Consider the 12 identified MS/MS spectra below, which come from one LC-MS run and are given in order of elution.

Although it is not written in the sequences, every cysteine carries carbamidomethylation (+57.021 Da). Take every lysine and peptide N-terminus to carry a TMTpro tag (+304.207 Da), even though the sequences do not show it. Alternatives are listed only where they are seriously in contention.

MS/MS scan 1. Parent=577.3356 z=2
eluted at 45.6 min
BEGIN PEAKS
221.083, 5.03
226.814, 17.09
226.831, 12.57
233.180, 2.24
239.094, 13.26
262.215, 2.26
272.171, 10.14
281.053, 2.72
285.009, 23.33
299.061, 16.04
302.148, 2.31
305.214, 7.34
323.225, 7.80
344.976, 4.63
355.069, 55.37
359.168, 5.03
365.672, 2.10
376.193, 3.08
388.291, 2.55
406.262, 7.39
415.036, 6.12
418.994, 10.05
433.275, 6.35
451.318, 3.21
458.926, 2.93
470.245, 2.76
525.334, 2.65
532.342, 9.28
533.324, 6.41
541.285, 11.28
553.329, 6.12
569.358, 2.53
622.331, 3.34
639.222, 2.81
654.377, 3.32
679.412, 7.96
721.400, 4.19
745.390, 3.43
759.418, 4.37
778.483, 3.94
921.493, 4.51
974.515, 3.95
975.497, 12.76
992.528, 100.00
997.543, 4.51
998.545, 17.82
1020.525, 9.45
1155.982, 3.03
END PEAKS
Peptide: QVFVGGSR (probable, 90%)
Matched intensity: 11%; Precursor neutral mass: 1152.657 Da
Annotation:
y4	376.19
y6	622.33
y7	721.40
b1	433.28
b2	532.34
b3	679.41
b4	778.48
y3-17	302.15
y4-17	359.17
intact tag	305.21

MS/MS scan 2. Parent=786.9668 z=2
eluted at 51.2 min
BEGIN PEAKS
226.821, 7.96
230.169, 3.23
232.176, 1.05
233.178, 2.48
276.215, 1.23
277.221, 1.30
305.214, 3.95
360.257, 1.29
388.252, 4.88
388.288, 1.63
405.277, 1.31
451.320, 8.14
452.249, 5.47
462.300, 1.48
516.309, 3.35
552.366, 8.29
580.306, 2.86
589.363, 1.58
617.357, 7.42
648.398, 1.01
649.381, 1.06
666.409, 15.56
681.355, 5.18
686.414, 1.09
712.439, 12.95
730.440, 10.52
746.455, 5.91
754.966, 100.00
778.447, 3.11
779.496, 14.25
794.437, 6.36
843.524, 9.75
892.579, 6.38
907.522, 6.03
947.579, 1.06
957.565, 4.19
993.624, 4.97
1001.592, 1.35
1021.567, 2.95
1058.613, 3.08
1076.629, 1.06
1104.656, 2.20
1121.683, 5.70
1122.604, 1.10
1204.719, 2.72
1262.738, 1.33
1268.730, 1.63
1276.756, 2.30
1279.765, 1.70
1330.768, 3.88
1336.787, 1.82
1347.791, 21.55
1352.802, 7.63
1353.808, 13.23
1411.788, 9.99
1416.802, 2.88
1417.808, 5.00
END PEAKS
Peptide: M[+15.9949]QTIINTK (secure, 99%)
Matched intensity: 65%; Precursor neutral mass: 1571.919 Da
Annotation:
y1	451.32
y2	552.37
y3	666.41
y4	779.50
y5	892.58
y6	993.62
y7	1121.68
b1	452.25
b2	580.31
b3	681.36
b4	794.44
b5	907.52
b6	1021.57
b7	1122.60
y3-18	648.40
y3-17	649.38
y7-17	1104.66
b2-64	516.31
b3-64	617.36
b4-64	730.44
b5-64	843.52
b6-64	957.57
b7-64	1058.61
precursor-64^2+	754.97
precursor-17^2+	778.45
intact tag	305.21

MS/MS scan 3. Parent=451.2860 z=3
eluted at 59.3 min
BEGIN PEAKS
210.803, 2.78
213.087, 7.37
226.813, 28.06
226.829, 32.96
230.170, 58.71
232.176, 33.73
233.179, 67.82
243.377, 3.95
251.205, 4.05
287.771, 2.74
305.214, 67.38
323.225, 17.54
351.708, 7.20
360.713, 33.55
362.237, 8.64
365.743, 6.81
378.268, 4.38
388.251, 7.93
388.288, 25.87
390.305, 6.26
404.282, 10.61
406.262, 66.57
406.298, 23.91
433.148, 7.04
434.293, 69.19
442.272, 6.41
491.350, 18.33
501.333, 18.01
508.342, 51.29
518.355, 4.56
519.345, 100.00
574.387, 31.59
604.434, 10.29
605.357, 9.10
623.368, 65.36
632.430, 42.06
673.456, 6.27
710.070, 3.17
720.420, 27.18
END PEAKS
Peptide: TILPDGK (secure, 99%)
Matched intensity: 60%; Precursor neutral mass: 1350.836 Da
Annotation:
y2	508.34
y3	623.37
y4	720.42
y4^2+	360.71
b1	406.26
b2	519.35
b3	632.43
y1-17	434.29
y3-18	605.36
y4-18^2+	351.71
b2-18	501.33
a1	378.27
a2	491.35
a3	604.43
PD internal	213.09
intact tag	305.21

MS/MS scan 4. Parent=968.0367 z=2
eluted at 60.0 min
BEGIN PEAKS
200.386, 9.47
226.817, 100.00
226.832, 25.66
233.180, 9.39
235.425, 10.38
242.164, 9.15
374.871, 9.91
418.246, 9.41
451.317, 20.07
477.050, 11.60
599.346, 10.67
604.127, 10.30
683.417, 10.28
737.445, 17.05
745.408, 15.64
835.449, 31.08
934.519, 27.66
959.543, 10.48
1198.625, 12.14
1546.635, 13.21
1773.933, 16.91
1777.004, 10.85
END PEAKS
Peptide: NSLTDVYTATNK (probable, 90%)
Matched intensity: 27%; Precursor neutral mass: 1934.059 Da
Annotation:
y1	451.32
y4	737.45
b5	835.45
b6	934.52
b8	1198.63

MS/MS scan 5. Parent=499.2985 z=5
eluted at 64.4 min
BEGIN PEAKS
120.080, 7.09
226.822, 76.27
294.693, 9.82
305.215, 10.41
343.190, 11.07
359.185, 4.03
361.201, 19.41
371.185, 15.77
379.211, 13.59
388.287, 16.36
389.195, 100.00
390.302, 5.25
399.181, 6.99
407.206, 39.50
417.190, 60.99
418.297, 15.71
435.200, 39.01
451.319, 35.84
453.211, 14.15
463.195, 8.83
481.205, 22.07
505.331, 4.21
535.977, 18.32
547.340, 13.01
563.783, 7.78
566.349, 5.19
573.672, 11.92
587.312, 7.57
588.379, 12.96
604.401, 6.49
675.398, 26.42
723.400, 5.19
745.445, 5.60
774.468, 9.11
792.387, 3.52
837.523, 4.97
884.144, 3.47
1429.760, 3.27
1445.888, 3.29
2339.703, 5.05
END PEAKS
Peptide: IEQVIKGEAEAQHK (secure, 99%)
Matched intensity: 26%; Precursor neutral mass: 2491.456 Da
Annotation:
y1	451.32
y2	588.38
y2^2+	294.69
y8^2+	587.31
y9^3+	535.98
y10^3+	573.67
b1	418.30
b2	547.34
b3	675.40
b4	774.47
a1	390.30
intact tag	305.22

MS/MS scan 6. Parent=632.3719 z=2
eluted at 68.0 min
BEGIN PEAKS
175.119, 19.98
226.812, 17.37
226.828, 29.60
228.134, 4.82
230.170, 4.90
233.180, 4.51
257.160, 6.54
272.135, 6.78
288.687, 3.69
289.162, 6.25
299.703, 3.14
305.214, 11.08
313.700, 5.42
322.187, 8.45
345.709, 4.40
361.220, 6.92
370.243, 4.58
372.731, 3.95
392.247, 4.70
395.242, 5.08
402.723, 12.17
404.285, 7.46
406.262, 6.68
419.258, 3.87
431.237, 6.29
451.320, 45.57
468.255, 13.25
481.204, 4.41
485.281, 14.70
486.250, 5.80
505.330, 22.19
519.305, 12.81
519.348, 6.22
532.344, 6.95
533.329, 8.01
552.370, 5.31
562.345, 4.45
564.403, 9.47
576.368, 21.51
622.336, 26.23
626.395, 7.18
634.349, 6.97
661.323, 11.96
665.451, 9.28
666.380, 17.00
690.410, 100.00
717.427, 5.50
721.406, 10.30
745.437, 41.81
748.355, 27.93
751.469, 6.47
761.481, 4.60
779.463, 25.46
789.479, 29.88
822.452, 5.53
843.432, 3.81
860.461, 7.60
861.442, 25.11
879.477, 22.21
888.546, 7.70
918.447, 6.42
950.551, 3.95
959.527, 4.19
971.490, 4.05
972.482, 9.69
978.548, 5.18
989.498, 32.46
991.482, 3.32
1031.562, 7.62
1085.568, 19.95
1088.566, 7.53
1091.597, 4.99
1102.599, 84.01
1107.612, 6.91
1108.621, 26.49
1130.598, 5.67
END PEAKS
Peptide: VDFIPVNR (secure, 99%)
Matched intensity: 19%; Precursor neutral mass: 1262.729 Da
Annotation:
y1	175.12
y2	289.16
y4	485.28
y6	745.44
y7	860.46
b1	404.29
b2	519.31
b3	666.38
b4	779.46
y2-17	272.14
y4-17	468.26
y7-17	843.43
a4	751.47
intact tag	305.21

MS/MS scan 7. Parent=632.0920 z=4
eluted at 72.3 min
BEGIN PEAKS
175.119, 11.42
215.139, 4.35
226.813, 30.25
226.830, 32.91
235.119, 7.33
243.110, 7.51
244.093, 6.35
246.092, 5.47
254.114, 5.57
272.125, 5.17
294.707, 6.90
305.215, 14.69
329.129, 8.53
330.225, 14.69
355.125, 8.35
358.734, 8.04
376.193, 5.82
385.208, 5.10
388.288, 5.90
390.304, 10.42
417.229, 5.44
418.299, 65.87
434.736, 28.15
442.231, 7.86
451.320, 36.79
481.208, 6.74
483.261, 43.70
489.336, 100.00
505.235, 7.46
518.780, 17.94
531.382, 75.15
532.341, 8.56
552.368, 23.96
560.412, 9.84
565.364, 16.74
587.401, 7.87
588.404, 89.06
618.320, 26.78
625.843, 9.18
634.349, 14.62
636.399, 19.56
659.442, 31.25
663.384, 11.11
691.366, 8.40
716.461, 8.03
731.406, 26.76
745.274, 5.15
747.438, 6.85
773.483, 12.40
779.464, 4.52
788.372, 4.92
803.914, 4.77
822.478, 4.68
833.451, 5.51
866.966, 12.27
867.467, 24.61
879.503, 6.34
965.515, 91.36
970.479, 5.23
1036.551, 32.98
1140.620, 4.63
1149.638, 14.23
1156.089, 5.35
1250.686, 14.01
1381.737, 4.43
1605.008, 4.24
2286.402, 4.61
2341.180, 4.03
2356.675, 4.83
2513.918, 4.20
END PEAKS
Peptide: IAVAGGQENMTLAPHLLENSR (secure, 99%)
Matched intensity: 59%; Precursor neutral mass: 2524.339 Da
Annotation:
y1	175.12
y3	376.19
y4	505.24
y5	618.32
y6	731.41
y7^2+	434.74
y8	965.52
y8^2+	483.26
y9	1036.55
y9^2+	518.78
y10	1149.64
y11	1250.69
y11^2+	625.84
y12^2+	691.37
b1	418.30
b2	489.34
b3	588.40
b4	659.44
b5	716.46
b6	773.48
a1	390.30
a3	560.41
TL internal	215.14
PH internal	235.12
GGQ internal	243.11
EN internal	244.09
NM internal	246.09
intact tag	305.22

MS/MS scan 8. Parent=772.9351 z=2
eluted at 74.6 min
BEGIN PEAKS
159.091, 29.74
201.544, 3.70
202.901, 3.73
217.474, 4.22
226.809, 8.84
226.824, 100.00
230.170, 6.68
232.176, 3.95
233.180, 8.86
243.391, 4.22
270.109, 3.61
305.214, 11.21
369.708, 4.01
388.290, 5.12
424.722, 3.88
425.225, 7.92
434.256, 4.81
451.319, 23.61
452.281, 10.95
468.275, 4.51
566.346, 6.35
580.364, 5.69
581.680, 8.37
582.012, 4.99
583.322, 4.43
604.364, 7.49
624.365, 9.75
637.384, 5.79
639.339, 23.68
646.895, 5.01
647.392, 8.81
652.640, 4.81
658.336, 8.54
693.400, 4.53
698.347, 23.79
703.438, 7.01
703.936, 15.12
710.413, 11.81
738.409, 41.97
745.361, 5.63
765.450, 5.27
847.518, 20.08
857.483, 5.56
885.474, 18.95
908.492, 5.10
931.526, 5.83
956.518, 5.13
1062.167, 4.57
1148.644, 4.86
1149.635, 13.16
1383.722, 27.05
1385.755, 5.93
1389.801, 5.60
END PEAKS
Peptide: FMDPIADK (secure, 99%)
Matched intensity: 19%; Precursor neutral mass: 1543.856 Da
Annotation:
y1	451.32
y2	566.35
y3	637.38
y5	847.52
b1	452.28
b2	583.32
b3	698.35
b5	908.49
intact tag	305.21

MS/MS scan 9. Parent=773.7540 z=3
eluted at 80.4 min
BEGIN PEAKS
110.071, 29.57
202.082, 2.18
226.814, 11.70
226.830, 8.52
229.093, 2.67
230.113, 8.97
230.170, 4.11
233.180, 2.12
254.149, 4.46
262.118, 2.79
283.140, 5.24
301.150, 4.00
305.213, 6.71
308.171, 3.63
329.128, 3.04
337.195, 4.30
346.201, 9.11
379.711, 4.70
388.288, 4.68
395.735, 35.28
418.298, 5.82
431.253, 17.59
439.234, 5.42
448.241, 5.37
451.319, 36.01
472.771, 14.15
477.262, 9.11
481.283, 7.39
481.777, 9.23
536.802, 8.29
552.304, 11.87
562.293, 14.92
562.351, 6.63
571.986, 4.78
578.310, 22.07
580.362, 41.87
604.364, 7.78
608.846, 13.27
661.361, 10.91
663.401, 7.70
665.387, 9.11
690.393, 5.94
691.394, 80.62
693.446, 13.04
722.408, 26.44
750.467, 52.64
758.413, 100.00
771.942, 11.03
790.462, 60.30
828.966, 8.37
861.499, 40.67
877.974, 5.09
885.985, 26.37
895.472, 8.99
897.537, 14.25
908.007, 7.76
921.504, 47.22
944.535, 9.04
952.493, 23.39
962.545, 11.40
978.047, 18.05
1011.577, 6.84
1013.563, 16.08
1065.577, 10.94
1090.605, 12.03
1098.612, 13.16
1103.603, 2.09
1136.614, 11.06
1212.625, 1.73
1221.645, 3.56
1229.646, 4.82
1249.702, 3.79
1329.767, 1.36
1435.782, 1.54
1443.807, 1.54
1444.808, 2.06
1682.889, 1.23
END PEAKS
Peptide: GDTLVATQMSNFGLEK (secure, 99%)
Matched intensity: 44%; Precursor neutral mass: 2318.240 Da
Annotation:
y1	451.32
y2	580.36
y3	693.45
y4	750.47
y5	897.54
y6	1011.58
y7	1098.61
y8	1229.65
b2	477.26
b3	578.31
b4	691.39
b5	790.46
b6	861.50
b7	962.55
b8	1090.61
b9	1221.65
y2-18	562.35
y8-17	1212.63
b7-18	944.54
a4	663.40
SN internal	202.08
TQ internal	230.11
NF internal	262.12
ATQ-18 internal	283.14
ATQ internal	301.15
intact tag	305.21
Likely interfering peptide: IGEIRDDILNVNGGAIALGHPVGATGTR, charge 4, m/z 773.43; its peaks: y6 562.29, b3 604.36, y7 661.36, y8 758.41, y9 895.47, y10 952.49, y11 1065.58, b7 1103.60, y12 1136.61, y13 1249.70, b9 1329.77, b10 1443.81

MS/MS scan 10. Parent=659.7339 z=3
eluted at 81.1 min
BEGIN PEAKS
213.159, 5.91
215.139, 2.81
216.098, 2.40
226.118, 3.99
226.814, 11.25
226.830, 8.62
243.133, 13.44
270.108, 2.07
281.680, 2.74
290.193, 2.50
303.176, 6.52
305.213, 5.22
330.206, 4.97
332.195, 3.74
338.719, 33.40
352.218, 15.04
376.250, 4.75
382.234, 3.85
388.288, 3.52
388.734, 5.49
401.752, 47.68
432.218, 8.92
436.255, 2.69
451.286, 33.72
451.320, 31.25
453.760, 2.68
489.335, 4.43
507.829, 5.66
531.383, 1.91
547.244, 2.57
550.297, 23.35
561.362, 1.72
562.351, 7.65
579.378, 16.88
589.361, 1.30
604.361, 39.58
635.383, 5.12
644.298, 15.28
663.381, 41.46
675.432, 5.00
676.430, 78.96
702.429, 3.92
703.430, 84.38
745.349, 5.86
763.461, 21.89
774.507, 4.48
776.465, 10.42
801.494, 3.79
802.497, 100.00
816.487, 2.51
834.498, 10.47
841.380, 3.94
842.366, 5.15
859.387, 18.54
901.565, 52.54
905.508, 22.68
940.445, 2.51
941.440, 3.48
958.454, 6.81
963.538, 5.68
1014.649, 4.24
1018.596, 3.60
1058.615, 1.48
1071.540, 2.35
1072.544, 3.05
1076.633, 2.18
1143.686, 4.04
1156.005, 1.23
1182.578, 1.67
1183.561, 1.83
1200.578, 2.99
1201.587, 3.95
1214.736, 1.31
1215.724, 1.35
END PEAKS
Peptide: ALDVVVLEASPQK (secure, 99%)
Matched intensity: 61%; Precursor neutral mass: 1976.180 Da
Annotation:
y1	451.32
y2	579.38
y2^2+	290.19
y3	676.43
y3^2+	338.72
y4	763.46
y4^2+	382.23
y5	834.50
y6	963.54
y7	1076.63
b1	376.25
b2	489.34
b3	604.36
b4	703.43
b5	802.50
b6	901.57
b7	1014.65
b8	1143.69
b9	1214.74
y2-17	562.35
y2-17^2+	281.68
y3-17^2+	330.21
y5-18	816.49
y7-18	1058.62
a4	675.43
a5	774.51
VL internal	213.16
LE-28 internal	215.14
PQ internal	226.12
LE internal	243.13
intact tag	305.21
Likely interfering peptide: MNLIEIVNTPDEQR, charge 3, m/z 659.35; its peaks: y2 303.18, y3 432.22, y4 547.24, b2 550.30, y5 644.30, b3 663.38, y6 745.35, b4 776.47, y7 859.39, b5 905.51, y8 958.45, b6 1018.60, y9 1071.54, y10 1200.58

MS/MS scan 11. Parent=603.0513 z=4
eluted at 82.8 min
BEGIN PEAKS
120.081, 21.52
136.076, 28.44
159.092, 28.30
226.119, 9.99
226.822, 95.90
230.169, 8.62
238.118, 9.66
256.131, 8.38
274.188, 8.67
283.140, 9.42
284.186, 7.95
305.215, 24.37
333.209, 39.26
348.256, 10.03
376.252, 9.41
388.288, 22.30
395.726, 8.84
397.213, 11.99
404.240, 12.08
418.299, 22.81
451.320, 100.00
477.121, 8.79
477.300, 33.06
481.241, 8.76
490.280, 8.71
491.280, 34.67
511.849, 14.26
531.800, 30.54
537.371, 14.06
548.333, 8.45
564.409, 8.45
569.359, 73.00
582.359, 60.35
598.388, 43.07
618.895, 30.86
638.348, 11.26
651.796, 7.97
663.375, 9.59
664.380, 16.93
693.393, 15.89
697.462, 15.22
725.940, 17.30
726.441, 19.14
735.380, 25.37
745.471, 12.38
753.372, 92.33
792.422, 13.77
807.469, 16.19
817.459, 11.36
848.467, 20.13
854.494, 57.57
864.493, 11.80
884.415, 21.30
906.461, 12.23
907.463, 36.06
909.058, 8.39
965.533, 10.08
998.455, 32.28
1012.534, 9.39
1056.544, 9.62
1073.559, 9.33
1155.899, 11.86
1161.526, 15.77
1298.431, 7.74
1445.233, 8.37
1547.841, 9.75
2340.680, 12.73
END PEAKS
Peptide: ADFDMNYWPTGPQMK (secure, 99%)
Matched intensity: 43%; Precursor neutral mass: 2408.176 Da
Annotation:
y1	451.32
y2	582.36
y4	807.47
y4^2+	404.24
y5	864.49
y6	965.53
y7^2+	531.80
b1	376.25
b2	491.28
b3	638.35
b4	753.37
b5	884.42
b6	998.46
b7	1161.53
y3-17	693.39
y4-17^2+	395.73
a1	348.26
PTG-18 internal	238.12
PTG internal	256.13
GPQ internal	283.14
PTGPQ internal	481.24
Imm-F	120.08
Imm-Y	136.08
Imm-W	159.09
intact tag	305.22

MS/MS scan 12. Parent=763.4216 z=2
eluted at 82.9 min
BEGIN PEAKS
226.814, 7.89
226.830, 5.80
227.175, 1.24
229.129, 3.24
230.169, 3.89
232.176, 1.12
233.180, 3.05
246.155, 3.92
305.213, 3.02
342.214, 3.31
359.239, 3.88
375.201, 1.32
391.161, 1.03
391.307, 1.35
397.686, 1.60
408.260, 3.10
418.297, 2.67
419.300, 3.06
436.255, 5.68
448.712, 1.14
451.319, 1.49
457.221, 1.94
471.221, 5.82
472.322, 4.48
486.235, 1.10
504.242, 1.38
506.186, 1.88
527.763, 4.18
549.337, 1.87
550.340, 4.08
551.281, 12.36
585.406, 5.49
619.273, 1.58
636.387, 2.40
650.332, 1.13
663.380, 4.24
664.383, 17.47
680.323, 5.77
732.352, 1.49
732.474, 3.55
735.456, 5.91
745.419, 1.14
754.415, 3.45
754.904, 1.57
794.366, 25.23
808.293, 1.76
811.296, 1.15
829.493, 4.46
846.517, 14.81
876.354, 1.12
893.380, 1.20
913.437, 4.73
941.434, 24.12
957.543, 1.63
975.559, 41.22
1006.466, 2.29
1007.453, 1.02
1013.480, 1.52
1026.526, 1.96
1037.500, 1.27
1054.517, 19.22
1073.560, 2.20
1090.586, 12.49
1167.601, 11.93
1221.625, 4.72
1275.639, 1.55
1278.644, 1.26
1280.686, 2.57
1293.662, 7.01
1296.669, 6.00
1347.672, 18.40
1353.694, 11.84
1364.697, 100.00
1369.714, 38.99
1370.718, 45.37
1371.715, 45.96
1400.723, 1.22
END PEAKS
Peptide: MDENFLLIAR (secure, 99%)
Matched intensity: 38%; Precursor neutral mass: 1524.829 Da
Annotation:
y2	246.16
y3	359.24
y4	472.32
y5	585.41
y6	732.47
y7	846.52
y8	975.56
y9	1090.59
b1	436.26
b2	551.28
b3	680.32
b4	794.37
b5	941.43
b6	1054.52
b7	1167.60
b8	1280.69
y2-17	229.13
y3-17	342.21
y7-17	829.49
y8-18	957.54
y9-17	1073.56
b6-17	1037.50
a1	408.26
a5	913.44
a6	1026.53
precursor-18^2+	754.42
precursor-17^2+	754.90
NFL internal	375.20
ENF internal	391.16
ENFL internal	504.24
DENF internal	506.19
intact tag	305.21

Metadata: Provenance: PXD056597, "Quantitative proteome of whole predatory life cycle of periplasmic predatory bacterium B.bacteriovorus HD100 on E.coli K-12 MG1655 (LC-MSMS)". The specimen is from Bdellovibrio bacteriovorus HD100. Sample conditions: strain: HD100 and K-12 MG1655; material: cell pellet; genotype: wild type; medium: Ca/HEPES buffer. The protease here was trypsin. Which instrument? Orbitrap Fusion Lumos.